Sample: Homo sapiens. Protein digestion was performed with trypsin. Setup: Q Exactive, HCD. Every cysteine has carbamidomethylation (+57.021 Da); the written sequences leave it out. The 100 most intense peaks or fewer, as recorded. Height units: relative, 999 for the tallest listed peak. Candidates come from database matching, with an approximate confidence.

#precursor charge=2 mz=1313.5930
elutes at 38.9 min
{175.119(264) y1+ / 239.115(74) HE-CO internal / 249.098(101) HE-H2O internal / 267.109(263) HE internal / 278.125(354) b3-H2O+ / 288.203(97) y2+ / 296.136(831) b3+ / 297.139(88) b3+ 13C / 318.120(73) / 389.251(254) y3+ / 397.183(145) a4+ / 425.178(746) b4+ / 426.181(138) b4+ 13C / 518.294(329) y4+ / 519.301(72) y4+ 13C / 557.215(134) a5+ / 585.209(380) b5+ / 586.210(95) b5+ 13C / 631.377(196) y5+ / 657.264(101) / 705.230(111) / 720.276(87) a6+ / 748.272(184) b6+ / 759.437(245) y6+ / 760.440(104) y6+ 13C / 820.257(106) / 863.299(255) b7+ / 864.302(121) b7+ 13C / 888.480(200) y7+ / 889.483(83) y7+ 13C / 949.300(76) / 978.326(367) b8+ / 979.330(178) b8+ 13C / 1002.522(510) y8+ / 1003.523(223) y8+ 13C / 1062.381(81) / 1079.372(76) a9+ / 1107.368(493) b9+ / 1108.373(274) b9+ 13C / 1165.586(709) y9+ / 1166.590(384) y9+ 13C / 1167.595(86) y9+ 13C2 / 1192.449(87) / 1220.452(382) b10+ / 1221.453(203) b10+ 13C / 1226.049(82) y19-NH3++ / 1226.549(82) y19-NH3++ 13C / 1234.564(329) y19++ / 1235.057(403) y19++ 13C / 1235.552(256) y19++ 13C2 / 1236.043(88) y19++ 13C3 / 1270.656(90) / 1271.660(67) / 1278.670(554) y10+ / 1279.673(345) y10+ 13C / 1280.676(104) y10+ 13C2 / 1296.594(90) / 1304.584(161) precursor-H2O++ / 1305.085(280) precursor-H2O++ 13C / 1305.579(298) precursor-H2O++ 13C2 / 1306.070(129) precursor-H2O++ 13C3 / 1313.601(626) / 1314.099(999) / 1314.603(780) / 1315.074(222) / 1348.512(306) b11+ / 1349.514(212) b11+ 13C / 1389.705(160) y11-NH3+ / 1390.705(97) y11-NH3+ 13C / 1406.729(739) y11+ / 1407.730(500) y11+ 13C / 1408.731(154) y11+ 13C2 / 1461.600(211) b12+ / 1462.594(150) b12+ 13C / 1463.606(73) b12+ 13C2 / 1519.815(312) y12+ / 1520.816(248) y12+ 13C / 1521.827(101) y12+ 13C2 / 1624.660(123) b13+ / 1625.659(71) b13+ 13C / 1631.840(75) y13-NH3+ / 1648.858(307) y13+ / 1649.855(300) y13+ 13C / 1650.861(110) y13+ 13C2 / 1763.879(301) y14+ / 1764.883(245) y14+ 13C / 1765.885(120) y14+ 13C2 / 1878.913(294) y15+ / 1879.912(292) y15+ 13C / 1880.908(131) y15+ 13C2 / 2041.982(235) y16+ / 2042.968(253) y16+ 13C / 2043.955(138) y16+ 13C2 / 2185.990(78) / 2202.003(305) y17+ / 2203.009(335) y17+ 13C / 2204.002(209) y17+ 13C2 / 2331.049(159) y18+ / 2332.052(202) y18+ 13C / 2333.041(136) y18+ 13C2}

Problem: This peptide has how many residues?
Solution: A total of 21 residues.

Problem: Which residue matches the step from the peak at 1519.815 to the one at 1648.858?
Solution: The two peaks differ by 129.043; this matches glutamate (E), residue mass 129.043.

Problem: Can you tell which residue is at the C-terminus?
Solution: R, that is, arginine.

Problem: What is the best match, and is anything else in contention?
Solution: SAHECYDDEIQLYNEQIETLR (prob. 0.99)

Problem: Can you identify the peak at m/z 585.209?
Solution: The ion b5+ gives the peak at m/z 585.209; it corresponds to the first 5 residues (SAHEC), charge 1+.

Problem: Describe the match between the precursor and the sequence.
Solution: Theoretical m/z = 1313.5899, thus error = +2.3 ppm.